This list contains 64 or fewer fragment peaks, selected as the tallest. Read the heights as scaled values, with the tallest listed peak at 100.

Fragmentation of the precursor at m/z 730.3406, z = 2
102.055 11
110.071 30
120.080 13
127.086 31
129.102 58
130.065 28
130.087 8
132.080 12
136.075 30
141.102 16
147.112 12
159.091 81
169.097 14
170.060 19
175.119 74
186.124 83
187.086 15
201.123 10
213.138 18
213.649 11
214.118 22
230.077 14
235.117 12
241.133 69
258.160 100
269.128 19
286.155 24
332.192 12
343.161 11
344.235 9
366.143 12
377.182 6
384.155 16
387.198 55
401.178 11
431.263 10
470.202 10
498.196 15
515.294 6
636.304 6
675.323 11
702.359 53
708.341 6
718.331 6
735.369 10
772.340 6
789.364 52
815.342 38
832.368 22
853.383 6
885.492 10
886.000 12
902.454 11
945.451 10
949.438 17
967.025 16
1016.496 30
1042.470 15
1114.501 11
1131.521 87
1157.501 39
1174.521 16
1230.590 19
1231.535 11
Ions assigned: no assignments
Interpretation: unidentified
Measured neutral mass: 1458.667 Da

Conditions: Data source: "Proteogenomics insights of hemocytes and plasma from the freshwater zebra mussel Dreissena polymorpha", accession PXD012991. Derived from Dreissena polymorpha. Proteogenomic study of zebra mussel hemolymph combining RNA-seq-derived protein databases with shotgun proteomics to discover immune proteins in hemocytes and plasma. Four hemolymph-derived protein samples were analysed. Peptides were produced with trypsin as the protease. Measurements were performed with Q Exactive as the instrument.